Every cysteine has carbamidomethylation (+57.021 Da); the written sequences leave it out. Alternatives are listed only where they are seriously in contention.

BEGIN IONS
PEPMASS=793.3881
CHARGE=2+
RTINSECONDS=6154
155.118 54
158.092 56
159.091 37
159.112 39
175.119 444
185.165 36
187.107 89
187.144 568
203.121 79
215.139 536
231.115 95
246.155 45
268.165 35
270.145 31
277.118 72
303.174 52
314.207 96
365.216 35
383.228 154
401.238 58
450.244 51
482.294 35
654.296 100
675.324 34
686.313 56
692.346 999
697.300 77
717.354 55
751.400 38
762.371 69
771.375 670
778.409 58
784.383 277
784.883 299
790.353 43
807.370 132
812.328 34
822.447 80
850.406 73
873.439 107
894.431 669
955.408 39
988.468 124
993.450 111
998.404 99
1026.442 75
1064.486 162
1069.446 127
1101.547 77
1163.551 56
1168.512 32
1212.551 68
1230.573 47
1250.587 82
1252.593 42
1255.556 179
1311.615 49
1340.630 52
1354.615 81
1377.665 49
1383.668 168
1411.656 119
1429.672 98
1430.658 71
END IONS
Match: unidentified
Neutral mass: 1584.762 Da

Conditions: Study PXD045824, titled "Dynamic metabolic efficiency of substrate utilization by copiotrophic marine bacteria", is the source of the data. Organisms in this study: Alteromonas macleodii and Ruegeria pomeroyi DSS-3. Recorded for this sample: strain: DSS-3; material: cells; medium: acetate. Protein cleavage by trypsin. The experiment used Orbitrap Fusion as its mass spectrometer.